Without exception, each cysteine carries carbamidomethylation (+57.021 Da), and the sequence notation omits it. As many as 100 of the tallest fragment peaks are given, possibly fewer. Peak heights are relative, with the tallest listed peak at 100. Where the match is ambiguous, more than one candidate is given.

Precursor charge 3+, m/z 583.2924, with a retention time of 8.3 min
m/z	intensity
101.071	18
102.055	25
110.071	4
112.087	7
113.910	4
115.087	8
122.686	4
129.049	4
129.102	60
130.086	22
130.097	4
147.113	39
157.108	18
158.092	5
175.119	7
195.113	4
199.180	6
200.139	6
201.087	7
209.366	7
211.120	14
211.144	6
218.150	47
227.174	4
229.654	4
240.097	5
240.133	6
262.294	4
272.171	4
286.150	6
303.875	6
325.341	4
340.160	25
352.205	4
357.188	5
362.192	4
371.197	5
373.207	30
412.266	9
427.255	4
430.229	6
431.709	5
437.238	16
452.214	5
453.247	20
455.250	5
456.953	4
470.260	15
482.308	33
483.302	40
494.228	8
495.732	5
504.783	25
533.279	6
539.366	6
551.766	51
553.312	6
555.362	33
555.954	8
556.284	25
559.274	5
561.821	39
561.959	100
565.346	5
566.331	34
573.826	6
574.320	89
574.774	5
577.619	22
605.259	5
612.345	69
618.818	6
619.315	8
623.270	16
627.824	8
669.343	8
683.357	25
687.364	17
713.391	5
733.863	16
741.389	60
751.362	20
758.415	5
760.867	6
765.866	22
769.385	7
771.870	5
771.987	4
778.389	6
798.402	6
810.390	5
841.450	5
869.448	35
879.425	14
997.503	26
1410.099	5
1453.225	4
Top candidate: ARLAAEEQQKEM[Oxidation]EAK (99%)
PTMs: oxidation on M12; Mass error: -1.0 ppm; Matched intensity: 51%; Protein: Dual specificity calcium/calmodulin-dependent 3',5'-cyclic nucleotide phosphodiesterase 1C (PDE1C, Q14123); Taxon: Homo sapiens; Residues whose order the peaks leave open: A1-R2, L3-A4, M12-E13
Identified fragments: 101.07 -> Q immonium; 102.06 -> E immonium; 112.09 -> R-NH3 immonium; 129.10 -> y1-H2O; 130.09 -> y1-NH3; 147.11 -> y1; 200.14 -> y2-H2O; 211.12 -> b2-NH3; 218.15 -> y2; 362.19 -> b7-H2O++; 371.20 -> b7++; 412.27 -> b4; 430.23 -> y4-CH4SO; 483.30 -> b5; 494.23 -> y4; 495.73 -> y8-NH3++; 559.27 -> y5-CH4SO; 561.96 -> p-CH4SO+++; 577.62 -> p-NH3+++; 605.26 -> y5-H2O; 612.35 -> b6; 618.82 -> b11-H2O++; 619.32 -> b11-NH3++; 623.27 -> y5; 627.82 -> b11++; 687.36 -> y6-CH4SO; 713.39 -> a7; 741.39 -> b7; 751.36 -> y6; 760.87 -> y13++; 765.87 -> b13++; 841.45 -> a8; 869.45 -> b8; 879.43 -> y7; 997.50 -> b9

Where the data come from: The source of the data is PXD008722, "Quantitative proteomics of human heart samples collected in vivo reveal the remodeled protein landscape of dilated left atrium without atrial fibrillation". Organism of origin: Homo sapiens. Experimental condition: material: right atrium biopsy; clinical group: mitral valve regurgitation; fraction: 8. Digestion enzyme: trypsin. How were the spectra acquired? On Q Exactive, using HCD.